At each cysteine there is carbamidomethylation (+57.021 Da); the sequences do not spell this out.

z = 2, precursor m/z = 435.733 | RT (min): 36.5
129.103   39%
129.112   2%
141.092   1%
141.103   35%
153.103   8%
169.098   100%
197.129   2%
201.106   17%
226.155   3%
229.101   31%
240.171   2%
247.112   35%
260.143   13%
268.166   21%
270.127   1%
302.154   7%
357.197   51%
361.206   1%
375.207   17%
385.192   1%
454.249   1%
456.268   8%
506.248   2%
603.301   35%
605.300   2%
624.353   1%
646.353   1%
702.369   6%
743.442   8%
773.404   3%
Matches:
1) PAVPMKPM | 0.99
PTMs: none
Chemical formula: C39H67N9O9S2
Calculated monoisotopic mass: 869.4503 Da
From protein: Neuronal-specific septin-3 (SEPTIN3, Q9UH03)
Position in protein: 25-32
Neutral mass: 869.451 Da
Order taken from the database: none
Fragment ions: a2 at 141.103, b2 at 169.098, int. VP at 197.129, int. KP at 226.155, y2-H2O at 229.101, a3 at 240.171, y2 at 247.112, int. MK at 260.143, b3 at 268.166, y5++ at 302.154, y3-H2O at 357.197, b7++ at 361.206, y3 at 375.207, int. PMKP at 454.249, int. VPMK at 456.268, y4 at 506.248, y5 at 603.301, b6 at 624.353, y6 at 702.369, y7 at 773.404

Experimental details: Sample source (organism): Homo sapiens. The technique used to fragment the peptides was HCD.